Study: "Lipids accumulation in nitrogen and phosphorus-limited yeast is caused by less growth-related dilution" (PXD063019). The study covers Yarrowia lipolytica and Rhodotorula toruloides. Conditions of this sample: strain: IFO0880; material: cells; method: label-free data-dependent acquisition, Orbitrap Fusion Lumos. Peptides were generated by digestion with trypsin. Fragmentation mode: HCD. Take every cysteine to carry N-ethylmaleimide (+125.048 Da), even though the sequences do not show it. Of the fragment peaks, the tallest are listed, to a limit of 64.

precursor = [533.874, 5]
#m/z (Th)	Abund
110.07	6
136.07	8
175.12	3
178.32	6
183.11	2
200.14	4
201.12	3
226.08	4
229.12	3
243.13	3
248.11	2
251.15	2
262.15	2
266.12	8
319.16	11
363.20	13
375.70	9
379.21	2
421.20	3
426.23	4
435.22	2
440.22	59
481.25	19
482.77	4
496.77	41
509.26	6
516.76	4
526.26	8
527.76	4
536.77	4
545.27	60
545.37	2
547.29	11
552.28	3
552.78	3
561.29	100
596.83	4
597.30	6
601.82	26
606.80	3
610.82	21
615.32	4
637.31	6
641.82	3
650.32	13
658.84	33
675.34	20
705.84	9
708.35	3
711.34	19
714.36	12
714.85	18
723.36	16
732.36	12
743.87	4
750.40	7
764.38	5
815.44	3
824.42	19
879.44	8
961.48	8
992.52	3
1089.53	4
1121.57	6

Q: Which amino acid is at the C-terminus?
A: R, that is, arginine.

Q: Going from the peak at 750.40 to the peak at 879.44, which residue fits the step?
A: The gap amounts to 129.04; the matching residue is glutamate (E) at residue mass 129.04.

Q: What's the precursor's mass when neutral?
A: Evaluating 5 × (m/z − 1.00728) gives 2664.334 Da.

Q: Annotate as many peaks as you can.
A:
y1: 175.12
y2: 262.15
y3: 363.20
y4: 526.26
y6: 711.34
y7: 824.42
y8: 961.48
y8++: 481.25
y9++: 516.76
y10: 1089.53
y10++: 545.27
y11++: 601.82
y12++: 658.84
y13++: 723.36
b4: 509.26
b5: 637.31
b5++: 319.16
b6: 750.40
b6++: 375.70
b7: 879.44
b7++: 440.22
b8: 992.52
b8++: 496.77
b9: 1121.57
b9++: 561.29
b10++: 610.82
b11++: 675.34
b12++: 732.36
y10-NH3++: 536.77
y12-NH3++: 650.32
y13-H2O++: 714.36
y13-NH3++: 714.85
y14-NH3++: 764.38
b9-H2O++: 552.28
b9-NH3++: 552.78
internal-EV-CO: 201.12
internal-EV: 229.12
internal-LE: 243.13
internal-HL: 251.15
internal-QH: 266.12
internal-HQL: 379.21
immonium H: 110.07
immonium Y: 136.07

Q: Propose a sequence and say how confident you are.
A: RSQHQLELEVENLGAHLNAYTSR
Certainty: 0.99
Next best: none